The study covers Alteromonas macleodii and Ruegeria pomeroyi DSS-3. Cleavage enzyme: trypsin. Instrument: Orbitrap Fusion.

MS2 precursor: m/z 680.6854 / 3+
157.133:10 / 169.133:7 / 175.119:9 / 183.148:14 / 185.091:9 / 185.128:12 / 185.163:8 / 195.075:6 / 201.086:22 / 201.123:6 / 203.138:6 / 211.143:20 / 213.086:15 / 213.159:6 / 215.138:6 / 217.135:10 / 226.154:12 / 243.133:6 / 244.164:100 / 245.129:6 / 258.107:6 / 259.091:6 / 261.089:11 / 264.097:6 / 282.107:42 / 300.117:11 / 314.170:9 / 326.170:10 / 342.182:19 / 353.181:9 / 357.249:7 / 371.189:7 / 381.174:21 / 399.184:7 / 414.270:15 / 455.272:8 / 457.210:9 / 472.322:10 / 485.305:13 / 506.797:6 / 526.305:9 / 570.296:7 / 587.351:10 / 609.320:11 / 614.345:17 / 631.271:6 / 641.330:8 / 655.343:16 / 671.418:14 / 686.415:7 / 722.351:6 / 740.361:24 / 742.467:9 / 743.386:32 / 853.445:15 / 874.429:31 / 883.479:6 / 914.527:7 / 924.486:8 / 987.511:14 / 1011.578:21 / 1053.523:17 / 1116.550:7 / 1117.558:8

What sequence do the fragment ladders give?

Taking the precursor at m/z 680.6854 with its charge of 3+, we get a neutral mass of 2039.034 Da.

y series, reading in from the C-terminus, initial value water plus a proton (19.018):
y2 244.164: +225.146 = a mass that would fit K + P
y3 357.249: +113.085 = L/I
y4 414.270: +57.021 = G
y5 485.305: +71.035 = A
y6 614.345: +129.040 = E
y7 743.386: +129.041 = E
y8 874.429: +131.043 = M
y9 987.511: +113.082 = L/I
y10 1116.550: +129.039 = E
Whole peptide (MH+) minus the last y ion: 923.49 = residues not identified by this step

b ions in order from the N-terminus, measured from a proton (1.007):
b2 213.086: +212.079 = a mass that would fit D + P
b3 300.117: +87.031 = S
b4 399.184: +99.067 = V
b6 609.320: +210.136 = a mass that would fit L/I + P
b7 740.361: +131.041 = M
b8 853.445: +113.084 = L/I
b9 924.486: +71.041 = A
b10 1053.523: +129.037 = E

Combined: [212.079]SV[210.136]MLAELMEEAGL[225.146]. These steps give only the mass of each gap. Read L as L or I.

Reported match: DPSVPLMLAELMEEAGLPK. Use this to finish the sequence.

212.079 = DP (calculated 212.080)
210.136 = PL (calculated 210.137)
225.146 = PK (calculated 225.148)
The peptide's calculated mass is 2039.032 Da.

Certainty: 99%
Ions assigned: 157.13 int LA-CO, 183.15 int PL-CO, 185.09 a2, 185.13 int LA, 195.08 b2-H2O, 201.09 int AE, 211.14 int PL, 213.09 b2, 215.14 int EL-CO, 217.14 int LM-CO, 226.15 y2-H2O, 243.13 int EL, 244.16 y2, 245.13 int LM, 258.11 int EAG, 259.09 int EE, 261.09 int ME, 282.11 b3-H2O, 300.12 b3, 314.17 int LAE, 342.18 int PLM, 357.25 y3, 371.19 a4, 381.17 b4-H2O, 399.18 b4, 414.27 y4, 485.31 y5, 526.31 int PLMLA, 609.32 b6, 614.35 y6, 655.34 int PLMLAE, 722.35 b7-H2O, 740.36 b7, 743.39 y7, 853.45 b8, 874.43 y8, 924.49 b9, 987.51 y9, 1053.52 b10, 1116.55 y10, 1117.56 y10 13C